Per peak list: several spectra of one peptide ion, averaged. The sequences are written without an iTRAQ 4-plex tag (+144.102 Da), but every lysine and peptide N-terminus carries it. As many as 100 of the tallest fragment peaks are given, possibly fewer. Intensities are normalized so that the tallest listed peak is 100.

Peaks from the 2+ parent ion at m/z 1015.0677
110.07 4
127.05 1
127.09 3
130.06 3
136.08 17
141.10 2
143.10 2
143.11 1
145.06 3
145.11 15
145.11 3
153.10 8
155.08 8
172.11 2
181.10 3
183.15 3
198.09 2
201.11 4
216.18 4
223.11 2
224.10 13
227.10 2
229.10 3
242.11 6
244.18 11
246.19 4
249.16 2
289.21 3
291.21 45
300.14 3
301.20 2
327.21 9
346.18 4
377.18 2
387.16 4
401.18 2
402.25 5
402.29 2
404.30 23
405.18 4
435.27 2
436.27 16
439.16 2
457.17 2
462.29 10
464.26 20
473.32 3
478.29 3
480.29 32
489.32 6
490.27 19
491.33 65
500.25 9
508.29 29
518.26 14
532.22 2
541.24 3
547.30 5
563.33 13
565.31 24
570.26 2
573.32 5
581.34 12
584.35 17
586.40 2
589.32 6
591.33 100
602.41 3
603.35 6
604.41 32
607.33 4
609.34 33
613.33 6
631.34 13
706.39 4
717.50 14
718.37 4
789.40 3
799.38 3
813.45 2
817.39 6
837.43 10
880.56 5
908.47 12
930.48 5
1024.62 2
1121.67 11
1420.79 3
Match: VTYTPMAPGSYLISIK
Assignment confidence: secure, 99%
Runners-up: n/a
Mods: only the fixed ones; Molecular formula: C89[13C]6H153N19[15N]2O25S; Monoisotopic mass: 2028.1209 Da; Bonds covered: 13 of 15; Stretches of unproven order: T2-Y3, G9-S10
Annotated peaks: y1 291.21 | y2 404.30 | y3 491.33 | y4 604.41 | y5 717.50 | y6 880.56 | y8 1024.62 | y9 1121.67 | y12 1420.79 | b1 244.18 | b3 508.29 | b4 609.34 | b5 706.39 | b6 837.43 | b7 908.47 | y3-H2O 473.32 | y4-H2O 586.40 | b2-H2O 327.21 | b3-H2O 490.27 | b4-H2O 591.33 | a1 216.18 | a3 480.29 | a4 581.34 | internal-GS-H2O 127.05 | internal-PG-CO 127.09 | internal-GS 145.06 | internal-PG 155.08 | internal-PM-CO 201.11 | internal-PGS-H2O 224.10 | internal-PM 229.10 | internal-PGS 242.11 | internal-PMA 300.14 | internal-TPMA 401.18 | internal-PGSY 405.18 | internal-PGSYL 518.26 | internal-PMAPGS 541.24 | internal-PGSYLI 631.34 | imm Y 136.08 | whole tag 145.11

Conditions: In terms of species, the sample is from Plasmodium falciparum. Tandem mass spectra were obtained by HCD.